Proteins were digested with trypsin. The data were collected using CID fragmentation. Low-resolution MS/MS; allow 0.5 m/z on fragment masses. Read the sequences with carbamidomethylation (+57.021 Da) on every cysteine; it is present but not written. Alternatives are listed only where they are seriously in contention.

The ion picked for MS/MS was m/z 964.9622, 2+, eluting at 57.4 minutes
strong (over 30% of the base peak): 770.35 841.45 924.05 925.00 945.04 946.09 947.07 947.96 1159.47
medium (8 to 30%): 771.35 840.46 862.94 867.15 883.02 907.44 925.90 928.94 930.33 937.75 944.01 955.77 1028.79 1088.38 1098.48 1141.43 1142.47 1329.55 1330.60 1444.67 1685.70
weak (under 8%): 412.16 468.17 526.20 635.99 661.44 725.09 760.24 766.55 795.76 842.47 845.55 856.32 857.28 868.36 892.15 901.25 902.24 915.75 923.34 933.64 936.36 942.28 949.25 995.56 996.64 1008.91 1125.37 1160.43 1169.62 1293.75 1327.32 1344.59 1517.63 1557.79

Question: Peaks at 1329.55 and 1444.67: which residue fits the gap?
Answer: Observed difference: 115.12. Matching residue: aspartate (D). Residue mass: 115.03.

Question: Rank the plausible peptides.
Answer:
- SGLNLDCAEQAPFNPAPK 99%

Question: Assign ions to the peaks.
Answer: {"y7": 770.35, "y8": 841.45, "b11": 1159.47, "y7 iso1": 771.35, "parent-H2O 2+": 955.77, "y13": 1444.67, "b16": 1685.70, "y10": 1098.48, "b10": 1088.38, "y12": 1329.55, "b11-H2O": 1141.43, "y12 iso1": 1330.60, "b9-H2O": 942.28, "y5": 526.20, "y4": 412.16, "y8 iso1": 842.47, "y14": 1557.79, "b14": 1517.63, "b5-NH3": 468.17, "y11": 1169.62, "b7": 760.24, "b11 iso1": 1160.43}

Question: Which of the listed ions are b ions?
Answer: b7, b10, b11, b14 and b16.

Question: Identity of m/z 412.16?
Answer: At m/z 412.16: y4, corresponding to the last 4 residues (PAPK), charge 1+.

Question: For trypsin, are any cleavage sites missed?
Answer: No site was missed.